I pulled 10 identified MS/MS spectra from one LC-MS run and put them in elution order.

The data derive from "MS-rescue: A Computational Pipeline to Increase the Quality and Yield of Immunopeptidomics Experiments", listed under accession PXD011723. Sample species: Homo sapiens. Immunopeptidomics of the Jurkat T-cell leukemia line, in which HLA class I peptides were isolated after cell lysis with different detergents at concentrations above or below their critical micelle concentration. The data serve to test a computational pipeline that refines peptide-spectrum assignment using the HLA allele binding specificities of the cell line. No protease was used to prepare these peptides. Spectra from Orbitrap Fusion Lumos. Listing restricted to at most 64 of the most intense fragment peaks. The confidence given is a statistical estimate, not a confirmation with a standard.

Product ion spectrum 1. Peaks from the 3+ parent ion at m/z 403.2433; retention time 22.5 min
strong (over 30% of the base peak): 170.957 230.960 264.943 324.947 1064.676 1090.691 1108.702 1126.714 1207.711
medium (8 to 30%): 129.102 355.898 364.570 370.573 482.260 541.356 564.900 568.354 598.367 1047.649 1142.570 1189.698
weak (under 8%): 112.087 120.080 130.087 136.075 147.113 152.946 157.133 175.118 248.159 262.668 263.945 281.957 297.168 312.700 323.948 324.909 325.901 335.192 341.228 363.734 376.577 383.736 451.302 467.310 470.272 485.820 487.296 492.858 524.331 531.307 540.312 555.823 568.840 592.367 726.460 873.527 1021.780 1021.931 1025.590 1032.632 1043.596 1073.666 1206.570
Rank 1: ALREKKFSTK
Confidence: very likely, 90%
Other possibilities: n/a
PTMs: none; Molecular formula: C54H94N16O15; Backbone bonds with an ion: 8 of 9; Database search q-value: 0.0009; Neutral mass: 1206.708 Da
Fragment ions: 112.087 is Imm-R-NH3 | 120.080 is Imm-F | 129.102 is y1-H2O | 130.087 is y1-NH3 | 147.113 is y1 | 157.133 is a2 | 248.159 is y2 | 297.168 is y5-NH3^2 | 335.192 is y3 | 341.228 is b3 | 363.734 is b6^2 | 470.272 is b4 | 482.260 is y4 | 531.307 is b9^2 | 568.840 is y9^2 | 598.367 is b5 | 726.460 is b6 | 873.527 is b7 | 1043.596 is b9-H2O | 1207.711 is precursor

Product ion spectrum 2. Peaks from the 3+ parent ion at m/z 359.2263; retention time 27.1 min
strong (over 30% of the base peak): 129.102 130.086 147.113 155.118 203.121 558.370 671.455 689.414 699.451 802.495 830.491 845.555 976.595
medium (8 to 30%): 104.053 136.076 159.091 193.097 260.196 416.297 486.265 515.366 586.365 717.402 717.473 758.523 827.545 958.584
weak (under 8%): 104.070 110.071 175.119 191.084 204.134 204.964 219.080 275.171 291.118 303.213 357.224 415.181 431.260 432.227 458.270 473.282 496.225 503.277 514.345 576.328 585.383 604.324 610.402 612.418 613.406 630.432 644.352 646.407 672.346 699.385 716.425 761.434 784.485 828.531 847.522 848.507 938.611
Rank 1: VMSKRTILK
Confidence: near certain, 99%
Other possibilities: n/a
PTMs: none; Molecular formula: C47H90N14O12S; Backbone bonds with an ion: 6 of 8; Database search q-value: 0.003; Neutral mass: 1074.657 Da
Fragment ions: 104.053 is Imm-M | 129.102 is y1-H2O | 130.086 is y1-NH3 | 147.113 is y1 | 203.121 is a2 | 260.196 is y2 | 473.282 is internal SKRT | 503.277 is internal MSKR | 612.418 is y5-H2O | 613.406 is y5-NH3 | 630.432 is y5 | 758.523 is y6 | 827.545 is y7-H2O | 828.531 is y7-NH3 | 845.555 is y7 | 958.584 is y8-H2O | 976.595 is y8

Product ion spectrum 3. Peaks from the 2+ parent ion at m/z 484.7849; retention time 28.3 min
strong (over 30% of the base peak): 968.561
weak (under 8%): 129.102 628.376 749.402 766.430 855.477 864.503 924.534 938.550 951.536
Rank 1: LRGDPARAL
Confidence: very likely, 90%
Other possibilities: n/a
PTMs: none; Molecular formula: C41H73N15O12; Backbone bonds with an ion: 2 of 8; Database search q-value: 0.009; Neutral mass: 967.555 Da
Fragment ions: 749.402 is b7-NH3 | 766.430 is b7 | 855.477 is y8 | 968.561 is precursor

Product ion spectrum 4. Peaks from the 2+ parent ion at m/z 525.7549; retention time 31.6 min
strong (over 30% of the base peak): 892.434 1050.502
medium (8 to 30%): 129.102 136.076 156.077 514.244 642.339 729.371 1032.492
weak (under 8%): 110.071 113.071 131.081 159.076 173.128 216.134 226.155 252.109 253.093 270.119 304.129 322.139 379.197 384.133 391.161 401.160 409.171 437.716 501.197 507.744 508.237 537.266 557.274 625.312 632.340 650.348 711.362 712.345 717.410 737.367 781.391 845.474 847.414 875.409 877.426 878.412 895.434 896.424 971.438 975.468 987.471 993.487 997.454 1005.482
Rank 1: GTYSKIMNH
Confidence: near certain, 99%
Other possibilities: n/a
PTMs: none; Molecular formula: C45H71N13O14S; Backbone bonds with an ion: 8 of 8; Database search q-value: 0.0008; Neutral mass: 1049.495 Da
Fragment ions: 110.071 is Imm-H | 131.081 is a2 | 136.076 is Imm-Y | 156.077 is y1 | 159.076 is b2 | 216.134 is internal SK | 252.109 is y2-H2O | 253.093 is y2-NH3 | 270.119 is y2 | 304.129 is b3-H2O | 322.139 is b3 | 379.197 is internal YSK | 384.133 is y3-NH3 | 391.161 is b4-H2O | 401.160 is y3 | 409.171 is b4 | 437.716 is y7-H2O^2 | 514.244 is y4 | 537.266 is b5 | 625.312 is y5-NH3 | 632.340 is b6-H2O | 642.339 is y5 | 650.348 is b6 | 711.362 is y6-H2O | 712.345 is y6-NH3 | 729.371 is y6 | 781.391 is b7 | 875.409 is y7-NH3 | 877.426 is b8-H2O | 878.412 is b8-NH3 | 892.434 is y7 | 895.434 is b8 | 975.468 is y8-H2O | 993.487 is y8 | 1050.502 is precursor

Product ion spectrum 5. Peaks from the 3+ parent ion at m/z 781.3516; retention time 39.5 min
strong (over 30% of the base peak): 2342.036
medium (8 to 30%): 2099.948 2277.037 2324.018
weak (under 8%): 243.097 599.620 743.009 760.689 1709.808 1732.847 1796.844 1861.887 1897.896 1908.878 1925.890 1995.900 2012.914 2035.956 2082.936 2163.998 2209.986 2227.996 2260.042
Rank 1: (+42.01)-AESSESFTM(+15.99)ASSPAQRRRGND
Confidence: very likely, 90%
Other possibilities: n/a
PTMs: acetylation on the N-terminus and oxidation on M9; Molecular formula: C92H148N32O38S; Backbone bonds with an ion: 5 of 20; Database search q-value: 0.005; Neutral mass: 2341.033 Da
Fragment ions: 243.097 is b2 | 1709.808 is y15 | 1732.847 is y16-CH4SO | 1796.844 is y16 | 1861.887 is y17-CH4SO | 1925.890 is y17 | 1995.900 is y18-NH3 | 2012.914 is y18 | 2035.956 is y19-CH4SO | 2082.936 is y19-NH3 | 2099.948 is y19 | 2342.036 is precursor

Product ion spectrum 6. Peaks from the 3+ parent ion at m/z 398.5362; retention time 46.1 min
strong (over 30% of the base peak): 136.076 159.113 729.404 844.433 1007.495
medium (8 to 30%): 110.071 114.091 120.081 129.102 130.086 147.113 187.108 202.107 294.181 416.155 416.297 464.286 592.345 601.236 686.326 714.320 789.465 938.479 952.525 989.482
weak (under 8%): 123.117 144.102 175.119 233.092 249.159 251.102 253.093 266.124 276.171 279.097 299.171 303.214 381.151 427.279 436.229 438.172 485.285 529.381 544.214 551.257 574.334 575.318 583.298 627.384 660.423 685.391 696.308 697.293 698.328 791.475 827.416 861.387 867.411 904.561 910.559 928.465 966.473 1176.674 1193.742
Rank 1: SVYDHQGIFK
Confidence: near certain, 99%
Other possibilities: n/a
PTMs: none; Molecular formula: C55H80N14O16; Backbone bonds with an ion: 7 of 9; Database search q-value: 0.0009; Neutral mass: 1192.587 Da
Fragment ions: 110.071 is Imm-H | 120.081 is Imm-F | 129.102 is y1-H2O | 130.086 is y1-NH3 | 136.076 is Imm-Y | 147.113 is y1 | 159.113 is a2 | 187.108 is b2 | 251.102 is internal YD-CO | 253.093 is internal DH | 266.124 is internal HQ | 276.171 is y2-H2O | 279.097 is internal YD | 294.181 is y2 | 299.171 is internal QGI | 381.151 is internal DHQ | 416.155 is internal YDH | 436.229 is internal HQGI | 438.172 is internal DHQG | 464.286 is y4 | 544.214 is internal YDHQ | 575.318 is y5-NH3 | 592.345 is y5 | 729.404 is y6 | 844.433 is y7 | 989.482 is y8-H2O | 1007.495 is y8

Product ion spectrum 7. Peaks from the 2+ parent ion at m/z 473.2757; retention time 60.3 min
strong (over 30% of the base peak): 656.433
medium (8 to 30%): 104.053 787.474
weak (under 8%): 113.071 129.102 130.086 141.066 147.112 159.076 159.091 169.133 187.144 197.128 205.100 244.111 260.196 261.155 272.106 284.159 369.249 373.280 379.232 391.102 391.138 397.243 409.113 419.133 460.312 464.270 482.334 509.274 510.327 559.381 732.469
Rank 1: GTMPVSLLK
Confidence: near certain, 99%
Other possibilities: n/a
PTMs: none; Molecular formula: C42H76N10O12S; Backbone bonds with an ion: 7 of 8; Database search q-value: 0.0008; Neutral mass: 944.537 Da
Fragment ions: 104.053 is Imm-M | 129.102 is y1-H2O | 130.086 is y1-NH3 | 141.066 is b2-H2O | 147.112 is y1 | 159.076 is b2 | 169.133 is internal PV-CO | 197.128 is internal PV | 260.196 is y2 | 272.106 is b3-H2O | 284.159 is internal PVS | 373.280 is y3 | 397.243 is internal PVSL | 460.312 is y4 | 464.270 is precursor-H2O^2 | 510.327 is internal PVSLL | 559.381 is y5 | 656.433 is y6 | 787.474 is y7

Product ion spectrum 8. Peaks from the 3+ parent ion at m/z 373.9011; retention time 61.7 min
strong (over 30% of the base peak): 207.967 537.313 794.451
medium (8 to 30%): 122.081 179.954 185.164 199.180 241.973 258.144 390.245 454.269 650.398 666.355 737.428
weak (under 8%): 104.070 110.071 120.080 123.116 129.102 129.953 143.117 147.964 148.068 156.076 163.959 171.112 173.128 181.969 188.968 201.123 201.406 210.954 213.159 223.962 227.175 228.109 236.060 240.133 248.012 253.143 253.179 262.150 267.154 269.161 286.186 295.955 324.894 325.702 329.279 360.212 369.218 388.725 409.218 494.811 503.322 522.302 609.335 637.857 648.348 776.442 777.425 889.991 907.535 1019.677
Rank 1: VLLGSLFSRK
Confidence: near certain, 99%
Other possibilities: n/a
PTMs: none; Molecular formula: C52H90N14O13; Backbone bonds with an ion: 6 of 9; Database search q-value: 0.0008; Neutral mass: 1118.681 Da
Fragment ions: 120.080 is Imm-F | 129.102 is y1-H2O | 143.117 is internal LG-CO | 171.112 is internal LG | 173.128 is internal SL-CO | 185.164 is a2 | 199.180 is internal LL-CO | 201.123 is internal SL | 213.159 is b2 | 227.175 is internal LL | 240.133 is internal LGS-H2O | 258.144 is internal LGS | 269.161 is y4^2 | 286.186 is y2-NH3 | 325.702 is y5^2 | 360.212 is y6-H2O^2 | 369.218 is y6^2 | 388.725 is y7-H2O^2 | 390.245 is y3 | 454.269 is y8^2 | 537.313 is y4 | 650.398 is y5 | 737.428 is y6 | 776.442 is y7-H2O | 777.425 is y7-NH3 | 794.451 is y7 | 907.535 is y8

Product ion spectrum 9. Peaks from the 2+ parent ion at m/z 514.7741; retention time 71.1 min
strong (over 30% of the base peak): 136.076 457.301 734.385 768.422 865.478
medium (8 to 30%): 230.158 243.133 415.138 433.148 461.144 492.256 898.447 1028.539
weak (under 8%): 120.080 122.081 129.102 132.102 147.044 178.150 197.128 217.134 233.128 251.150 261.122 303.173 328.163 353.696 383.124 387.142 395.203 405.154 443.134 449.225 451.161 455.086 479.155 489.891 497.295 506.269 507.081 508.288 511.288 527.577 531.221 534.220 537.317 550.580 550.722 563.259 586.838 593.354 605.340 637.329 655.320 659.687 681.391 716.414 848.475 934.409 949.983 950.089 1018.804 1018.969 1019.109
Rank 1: YPSGIHLEL
Confidence: near certain, 99%
Other possibilities: n/a
PTMs: none; Molecular formula: C48H73N11O14; Backbone bonds with an ion: 6 of 8; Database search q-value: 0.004; Neutral mass: 1027.534 Da
Fragment ions: 132.102 is y1 | 136.076 is Imm-Y | 233.128 is a2 | 243.133 is y2-H2O | 251.150 is internal IH | 261.122 is b2 | 328.163 is b6^2 | 395.203 is internal SGIH | 449.225 is b8^2 | 492.256 is internal PSGIH | 511.288 is y4 | 605.340 is internal PSGIHL | 655.320 is b6 | 681.391 is y6 | 768.422 is y7 | 865.478 is y8 | 1028.539 is precursor

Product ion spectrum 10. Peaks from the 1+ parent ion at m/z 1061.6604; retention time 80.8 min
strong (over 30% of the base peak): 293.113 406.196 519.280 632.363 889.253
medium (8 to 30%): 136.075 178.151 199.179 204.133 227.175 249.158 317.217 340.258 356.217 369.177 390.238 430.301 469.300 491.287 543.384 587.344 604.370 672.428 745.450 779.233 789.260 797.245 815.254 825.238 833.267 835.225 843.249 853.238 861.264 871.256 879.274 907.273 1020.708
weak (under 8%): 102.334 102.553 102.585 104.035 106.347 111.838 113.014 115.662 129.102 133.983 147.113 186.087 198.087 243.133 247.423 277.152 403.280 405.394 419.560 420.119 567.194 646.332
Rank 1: ILYEILLGK
Confidence: near certain, 99%
Other possibilities: n/a
PTMs: none; Molecular formula: C52H88N10O13; Backbone bonds with an ion: 7 of 8; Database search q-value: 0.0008; Neutral mass: 1060.653 Da
Fragment ions: 129.102 is y1-H2O | 136.075 is Imm-Y | 147.113 is y1 | 199.179 is a2 | 204.133 is y2 | 227.175 is b2 | 317.217 is y3 | 340.258 is internal ILL | 356.217 is internal EIL | 390.238 is b3 | 406.196 is internal LYE | 430.301 is y4 | 469.300 is internal EILL | 491.287 is a4 | 519.280 is b4 | 543.384 is y5 | 604.370 is a5 | 632.363 is b5 | 672.428 is y6 | 745.450 is b6